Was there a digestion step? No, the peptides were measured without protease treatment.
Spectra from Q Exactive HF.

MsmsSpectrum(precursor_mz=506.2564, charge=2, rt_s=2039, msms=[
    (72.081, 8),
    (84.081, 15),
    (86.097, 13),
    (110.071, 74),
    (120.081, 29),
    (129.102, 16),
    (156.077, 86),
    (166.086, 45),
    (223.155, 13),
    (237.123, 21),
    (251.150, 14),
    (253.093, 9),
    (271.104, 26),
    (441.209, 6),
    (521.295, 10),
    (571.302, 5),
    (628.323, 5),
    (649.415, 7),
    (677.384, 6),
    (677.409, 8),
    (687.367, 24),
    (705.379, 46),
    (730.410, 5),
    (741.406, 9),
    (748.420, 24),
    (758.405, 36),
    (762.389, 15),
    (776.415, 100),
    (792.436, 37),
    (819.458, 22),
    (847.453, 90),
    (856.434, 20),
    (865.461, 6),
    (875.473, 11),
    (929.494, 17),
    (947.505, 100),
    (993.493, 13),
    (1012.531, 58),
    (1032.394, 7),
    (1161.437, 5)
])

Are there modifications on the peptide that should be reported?
Yes. What should be reported: oxidation on M2.

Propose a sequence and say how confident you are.
* RM(+15.99)GPLGLDH (0.99)

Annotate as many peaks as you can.
y1+ 156.077, y2+ 271.104, y4+ 441.209, b5+ 571.302, b6+ 628.323, b7+ 741.406, b8+ 856.434, y2-H2O+ 253.093, b7-CH4SO+ 677.409, b8-CH4SO+ 792.436, immonium L/I 86.097, immonium H 110.071
Apparently also in the isolation window: HLRNPSAAF (2+), giving y1+ 166.086, y2+ 237.123, b2+ 251.150, b4+ 521.295, b6+ 705.379, y7+ 762.389, b7+ 776.415, b8+ 847.453, y8+ 875.473